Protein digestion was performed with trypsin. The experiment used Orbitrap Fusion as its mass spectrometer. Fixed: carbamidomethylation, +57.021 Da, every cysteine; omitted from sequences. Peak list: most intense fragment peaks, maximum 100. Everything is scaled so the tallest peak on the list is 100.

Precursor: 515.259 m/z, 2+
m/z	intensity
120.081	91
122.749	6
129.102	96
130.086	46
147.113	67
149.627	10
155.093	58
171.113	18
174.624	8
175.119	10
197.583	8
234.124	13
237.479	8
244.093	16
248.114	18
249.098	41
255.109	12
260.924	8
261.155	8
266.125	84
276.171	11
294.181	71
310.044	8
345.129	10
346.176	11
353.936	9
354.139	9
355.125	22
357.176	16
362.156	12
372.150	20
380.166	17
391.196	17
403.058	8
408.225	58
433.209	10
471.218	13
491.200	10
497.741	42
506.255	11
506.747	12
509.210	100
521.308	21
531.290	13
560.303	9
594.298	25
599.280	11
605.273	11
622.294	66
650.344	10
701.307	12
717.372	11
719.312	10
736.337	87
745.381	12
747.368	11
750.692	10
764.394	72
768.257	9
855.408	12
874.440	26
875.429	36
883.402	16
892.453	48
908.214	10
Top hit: HQNEINFK (0.99)
Calculated mass: 1028.5039 Da; Share of listed intensity explained: 78%; Bonds covered: 7 of 7; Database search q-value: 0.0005
Peak assignments: [(120.081, "Imm-F"), (129.102, "y1-H2O+"), (130.086, "y1-NH3+"), (147.113, "y1+"), (244.093, "int. NE"), (248.114, "b2-H2O+"), (249.098, "b2-NH3+"), (255.109, "b4++"), (261.155, "y4++"), (266.125, "b2+"), (276.171, "y2-H2O+"), (294.181, "y2+"), (354.139, "int. QNE-H2O"), (357.176, "int. NEI"), (362.156, "b3-H2O+"), (372.150, "int. QNE"), (380.166, "b3+"), (391.196, "y3-NH3+"), (408.225, "y3+"), (471.218, "int. NEIN"), (491.200, "b4-H2O+"), (506.255, "precursor-H2O++"), (506.747, "precursor-NH3++"), (509.210, "b4+"), (521.308, "y4+"), (594.298, "a5+"), (605.273, "b5-NH3+"), (622.294, "b5+"), (650.344, "y5+"), (719.312, "b6-NH3+"), (736.337, "b6+"), (747.368, "y6-NH3+"), (764.394, "y6+"), (855.408, "a7+"), (874.440, "y7-H2O+"), (875.429, "y7-NH3+"), (883.402, "b7+"), (892.453, "y7+")]